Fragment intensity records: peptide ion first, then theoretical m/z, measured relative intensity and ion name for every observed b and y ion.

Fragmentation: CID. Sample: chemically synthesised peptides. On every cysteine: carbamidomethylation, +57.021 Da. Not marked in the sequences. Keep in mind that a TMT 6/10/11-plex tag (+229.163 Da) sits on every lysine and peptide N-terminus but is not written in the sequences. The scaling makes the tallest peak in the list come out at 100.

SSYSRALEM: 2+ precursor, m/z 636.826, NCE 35
<peaks>
279.101[1] (y2)
317.202[4] (b1)
392.185[2] (y3)
404.234[4] (b2)
405.719[19] (b5^2)
441.238[7] (b6^2)
497.780[18] (b7^2)
562.301[100] (b8^2)
567.298[10] (b3)
619.323[7] (y5)
654.330[5] (b4)
706.355[4] (y6)
810.431[1] (b5)
869.419[5] (y7)
956.451[12] (y8)
994.552[2] (b7)
1123.594[1] (b8)
</peaks>

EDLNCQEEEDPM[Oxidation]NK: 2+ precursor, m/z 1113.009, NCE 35
<peaks>
359.213[1] (b1)
376.276[2] (y1)
474.240[8] (b2)
490.319[3] (y2)
587.324[2] (b3)
701.367[2] (b4)
734.407[46] (y4)
849.434[4] (y5)
861.397[2] (b5)
978.476[3] (y6)
989.456[4] (b6)
1118.499[2] (b7)
1236.562[1] (y8)
1247.541[6] (b8)
1376.584[8] (b9)
1491.611[100] (b10)
1524.651[1] (y10)
1638.694[2] (y11)
1751.778[4] (y12)
1849.742[1] (b13)
1866.805[1] (y13)
</peaks>

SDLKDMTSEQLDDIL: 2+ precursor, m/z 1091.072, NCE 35
<peaks>
432.229[7] (b2)
625.347[2] (b7^2)
716.383[1] (y6)
733.384[6] (b9^2)
797.413[20] (b10^2)
818.919[2] (y12^2)
845.425[7] (y7)
853.955[10] (b11^2)
875.461[2] (y13^2)
902.571[8] (b4)
911.469[43] (b12^2)
932.457[6] (y8)
968.982[100] (b13^2)
1017.598[20] (b5)
1025.524[57] (b14^2)
1033.505[10] (y9)
1148.639[4] (b6)
1164.545[2] (y10)
1249.686[1] (b7)
1279.572[2] (y11)
1336.718[2] (b8)
1465.761[4] (b9)
1593.819[2] (b10)
1749.914[4] (y13)
</peaks>

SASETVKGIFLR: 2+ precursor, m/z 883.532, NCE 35
<peaks>
288.203[1] (y2)
317.202[8] (b1)
388.239[8] (b2)
435.271[7] (y3)
475.271[11] (b3)
481.821[4] (y6^2)
531.355[1] (y7^2)
548.355[4] (y4)
581.879[23] (y8^2)
604.314[19] (b4)
605.377[22] (y5)
609.858[14] (b8^2)
646.400[2] (y9^2)
666.400[24] (b9^2)
689.916[17] (y10^2)
705.362[13] (b5)
725.435[17] (y11^2)
739.935[33] (b10^2)
796.477[60] (b11^2)
804.430[100] (b6)
962.635[19] (y6)
1061.703[12] (y7)
1161.688[13] (b7)
1162.751[40] (y8)
1218.709[10] (b8)
1291.794[10] (y9)
1331.793[10] (b9)
1378.826[25] (y10)
1449.863[13] (y11)
1478.862[14] (b10)
1591.946[45] (b11)
</peaks>

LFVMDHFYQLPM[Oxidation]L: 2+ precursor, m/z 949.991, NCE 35
<peaks>
279.137[2] (y2)
343.254[4] (b1)
376.190[82] (y3)
486.762[12] (b6^2)
489.274[14] (y4)
490.323[10] (b2)
560.297[19] (b7^2)
589.391[4] (b3)
590.279[3] (y9^2)
617.333[2] (y5)
641.828[17] (b8^2)
655.799[3] (y10^2)
705.858[100] (b9^2)
720.432[5] (b4)
762.400[88] (b10^2)
778.867[2] (y12^2)
780.396[4] (y6)
810.926[2] (b11^2)
835.459[49] (b5)
927.464[7] (y7)
972.517[12] (b6)
1064.523[4] (y8)
1119.586[14] (b7)
1179.550[1] (y9)
1282.649[13] (b8)
1310.591[1] (y10)
1410.708[16] (b9)
1523.792[53] (b10)
</peaks>

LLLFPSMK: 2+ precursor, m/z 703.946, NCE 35
<peaks>
343.254[33] (b1)
376.276[9] (y1)
456.338[58] (b2)
507.316[7] (y2)
569.422[83] (b3)
594.348[7] (y3)
691.401[100] (y4)
716.491[41] (b4)
838.469[65] (y5)
900.576[2] (b6)
951.553[32] (y6)
1031.616[2] (b7)
1064.638[24] (y7)
</peaks>

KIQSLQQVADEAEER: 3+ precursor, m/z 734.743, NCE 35
<peaks>
294.218[4] (b1^2)
304.162[25] (y2)
350.760[8] (b2^2)
414.789[23] (b3^2)
433.204[3] (y3)
458.305[30] (b4^2)
504.241[18] (y4)
514.847[28] (b5^2)
523.741[11] (y9^2)
578.876[83] (b6^2)
587.428[30] (b1)
633.284[61] (y5)
642.906[100] (b7^2)
644.312[2] (y11^2)
692.440[63] (b8^2)
700.512[6] (b2)
727.958[2] (b9^2)
748.311[16] (y6)
785.472[75] (b10^2)
819.348[54] (y7)
828.571[8] (b3)
849.993[27] (b11^2)
885.512[19] (b12^2)
915.603[7] (b4)
918.416[33] (y8)
950.033[49] (b13^2)
1014.554[18] (b14^2)
1028.687[20] (b5)
1046.475[17] (y9)
1156.745[12] (b6)
1174.533[11] (y10)
1284.804[2] (b7)
1287.618[3] (y11)
1374.650[5] (y12)
1502.708[1] (y13)
1615.792[1] (y14)
</peaks>

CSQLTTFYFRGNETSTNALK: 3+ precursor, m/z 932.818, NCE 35
<peaks>
376.276[100] (y1)
390.201[6] (b1)
431.763[12] (y6^2)
477.233[8] (b2)
489.360[43] (y2)
546.809[4] (y8^2)
560.397[12] (y3)
603.830[6] (y9^2)
605.291[18] (b3)
632.341[6] (y10^2)
674.440[16] (y4)
710.391[8] (y11^2)
718.376[20] (b4)
767.390[20] (b10^2)
775.488[22] (y5)
783.925[12] (y12^2)
795.900[20] (b11^2)
819.423[24] (b5)
852.922[12] (b12^2)
862.520[18] (y6)
865.457[14] (y13^2)
917.443[20] (b13^2)
920.471[12] (b6)
938.991[4] (y14^2)
963.567[24] (y7)
967.967[4] (b14^2)
989.515[24] (y15^2)
1011.483[8] (b15^2)
1040.039[22] (y16^2)
1062.007[8] (b16^2)
1067.539[18] (b7)
1092.610[8] (y8)
1096.581[24] (y17^2)
1119.028[31] (b17^2)
1154.547[35] (b18^2)
1160.610[12] (y18^2)
1204.126[22] (y19^2)
1206.653[8] (y9)
1211.089[33] (b19^2)
1230.603[14] (b8)
1263.674[22] (y10)
1377.671[10] (b9)
1419.775[2] (y11)
1533.772[2] (b10)
1590.794[4] (b11)
</peaks>

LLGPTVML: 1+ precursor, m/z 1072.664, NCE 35
<peaks>
343.254[14] (b1)
456.338[37] (b2)
513.360[28] (b3)
560.311[3] (y5)
610.413[2] (b4)
617.333[2] (y6)
711.460[34] (b5)
730.417[10] (y7)
810.529[99] (b6)
941.569[100] (b7)
</peaks>

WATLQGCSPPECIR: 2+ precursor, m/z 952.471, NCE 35
<peaks>
416.250[32] (b1)
448.234[18] (y3)
487.287[32] (b2)
577.276[4] (y4)
588.334[38] (b3)
674.329[11] (y5)
701.418[39] (b4)
744.850[3] (y13^2)
771.382[100] (y6)
829.477[66] (b5)
858.414[31] (y7)
886.498[18] (b6)
1018.444[27] (y8)
1046.529[32] (b7)
1075.466[98] (y9)
1133.561[72] (b8)
1203.525[52] (y10)
1230.614[3] (b9)
1316.609[30] (y11)
1327.667[2] (b10)
1417.656[44] (y12)
1456.709[17] (b11)
1488.693[54] (y13)
1616.740[2] (b12)
1729.824[9] (b13)
</peaks>